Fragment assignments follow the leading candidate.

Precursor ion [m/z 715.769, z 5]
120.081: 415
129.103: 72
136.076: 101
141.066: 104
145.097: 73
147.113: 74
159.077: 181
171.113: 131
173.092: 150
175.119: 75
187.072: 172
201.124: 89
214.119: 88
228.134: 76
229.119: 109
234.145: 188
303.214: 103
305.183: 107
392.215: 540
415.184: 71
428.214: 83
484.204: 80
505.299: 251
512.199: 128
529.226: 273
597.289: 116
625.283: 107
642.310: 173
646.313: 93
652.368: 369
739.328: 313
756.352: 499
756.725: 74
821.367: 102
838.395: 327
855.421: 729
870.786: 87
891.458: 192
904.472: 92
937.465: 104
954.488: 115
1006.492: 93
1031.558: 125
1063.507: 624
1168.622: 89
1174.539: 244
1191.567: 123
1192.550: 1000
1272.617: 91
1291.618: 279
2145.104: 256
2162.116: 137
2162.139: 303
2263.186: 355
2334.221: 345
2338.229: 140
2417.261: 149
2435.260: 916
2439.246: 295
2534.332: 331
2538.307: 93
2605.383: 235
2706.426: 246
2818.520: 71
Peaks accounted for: 175.12 y1, 1031.56 y19^2, 2435.26 b23, 2145.10 y20-H2O, 120.08 imm(F), 136.08 imm(Y)
What it could be:
- YSSDVQEMILSSATADRIPIAVSGVRGM[Oxidation]GFLMR with an M+1 precursor (very low, 15%)
- YSSDVQEMILSSATADRIPIAVSGVRGMGFLM[Oxidation]R with an M+1 precursor (very low, 15%)
The site of the modification is ambiguous.
Neutral mass: 3573.809 Da (M+1 peak)

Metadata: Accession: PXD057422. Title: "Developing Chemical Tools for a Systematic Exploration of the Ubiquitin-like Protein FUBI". Sample origin: Homo sapiens. Sample conditions: strain: HEK293T; material: cell lysate pulldown; extract: neutravidin affinity pulldown. Protease: trypsin. Spectrometer: Orbitrap Exploris 480. The peak lists were processed by MaxQuant, which moves fragments of known charge to their 1+ m/z.